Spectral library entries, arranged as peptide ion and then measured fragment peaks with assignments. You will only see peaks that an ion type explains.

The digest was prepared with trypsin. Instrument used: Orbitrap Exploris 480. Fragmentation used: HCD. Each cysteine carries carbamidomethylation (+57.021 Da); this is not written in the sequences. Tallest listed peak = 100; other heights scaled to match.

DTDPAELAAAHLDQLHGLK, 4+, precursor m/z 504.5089
101.071 16 immonium Q
102.055 23 immonium E
110.071 43 immonium H
129.102 34 y1-H2O
130.086 17 y1-NH3
147.113 29 y1
189.087 98 a2
199.071 100 b2-H2O
217.081 60 b2
284.123 21 internal DPA
298.139 25 internal PAE
314.098 51 b3-H2O
317.219 20 y3
332.110 15 b3
454.276 13 y4
530.799 15 y9++
566.319 11 y10++
601.836 23 y11++
637.351 46 y12++
693.896 46 y13++
695.415 14 y6
749.405 26 y14-H2O++
758.422 35 y14++
781.391 28 b15++
793.935 48 y15++
810.448 26 y7
923.534 31 y8
1060.594 17 y9
Match probability: 99%

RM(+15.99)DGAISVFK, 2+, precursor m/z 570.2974
112.087 3 immonium R-NH3
120.081 55 immonium F
129.102 40 y1-H2O
130.086 20 y1-NH3
147.112 46 y1
276.169 7 y2-H2O
294.180 45 y2
365.170 7 b7-H2O++
374.175 5 b7++
393.251 5 y3
419.171 4 b3
480.283 6 y4
538.297 100 prec-CH4SO++
547.229 5 b5
561.283 5 prec-H2O++
561.785 5 prec-NH3++
596.314 4 b6-CH4SO
660.314 8 b6
683.345 8 b7-CH4SO
721.429 3 y7
729.333 15 b7-H2O
747.343 19 b7
782.412 21 b8-CH4SO
818.415 16 a8
828.394 4 b8-H2O
846.410 38 b8
929.482 14 b9-CH4SO
965.489 4 y9-H2O
993.476 16 b9
Match probability: 99%

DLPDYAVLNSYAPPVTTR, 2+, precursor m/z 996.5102
175.119 7 y1
201.123 7 a2
213.086 12 internal PD
229.118 4 b2
276.166 7 y2
327.202 3 internal VLN
376.149 12 internal PDY
377.213 14 y3
441.198 4 b4
447.187 19 internal PDYA
546.256 17 internal PDYAV
573.338 5 y5
576.269 4 a5
604.259 7 b5
647.302 4 a6
653.366 4 y6-NH3
657.288 4 b6-H2O
659.340 9 internal PDYAVL
670.388 100 y6
675.297 19 b6
741.425 28 y7
756.360 5 b7-H2O
774.367 20 b7
873.934 2 y16-NH3++
882.451 4 y16++
887.454 10 b8
904.489 21 y8
991.519 28 y9
1001.496 2 b9
1070.523 2 b10-H2O
1088.530 9 b10
1105.564 51 y10
1201.620 7 y11-NH3
1218.647 56 y11
1300.700 4 y12-NH3
1317.714 25 y12
1322.633 4 b12
1388.755 21 y13
1551.815 3 y14
1666.842 3 y15
1763.895 3 y16
Match probability: 99%

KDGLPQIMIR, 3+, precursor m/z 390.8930
101.071 27 immonium Q
104.053 10 immonium M
112.087 3 immonium R-NH3
158.092 5 y1-NH3
175.119 37 y1
226.118 25 b2-H2O
244.130 22 b2
256.146 5 b5++
271.175 8 y2-NH3
286.138 3 internal DGL
288.202 27 y2
301.150 5 b3
370.709 12 y6-NH3++
379.220 4 y6++
386.238 8 a4
396.223 13 b4-H2O
402.216 5 y3-NH3
414.233 70 b4
419.243 100 y3
483.293 9 a5
511.288 17 b5
515.298 3 y4-NH3
532.326 82 y4
611.348 6 a6
622.312 7 b6-NH3
639.345 34 b6
643.358 46 y5-NH3
660.384 18 y5
752.427 5 b7
Match probability: 99%

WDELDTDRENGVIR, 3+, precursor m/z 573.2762
102.055 10 immonium E
159.092 59 immonium W
175.119 36 y1
271.176 5 y2-NH3
288.201 5 y2
302.112 8 b2
422.244 8 y7++
479.754 6 y8++
530.281 30 y9++
567.598 6 prec-NH3+++
587.792 33 y10++
644.337 31 y11++
699.852 13 y12-H2O++
708.857 68 y12++
709.358 100 y12++ isotope
757.862 7 y13-NH3++
766.370 78 y13++
Match probability: 99%

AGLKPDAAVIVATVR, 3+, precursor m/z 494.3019
175.119 23 y1
258.109 9 internal DAA
355.161 7 internal PDAA
375.238 23 y3
446.272 86 y4
545.340 100 y5
582.319 9 b6
653.360 16 b7
658.424 49 y6
724.398 71 b8
823.468 66 b9
936.551 17 b10
Match probability: 99%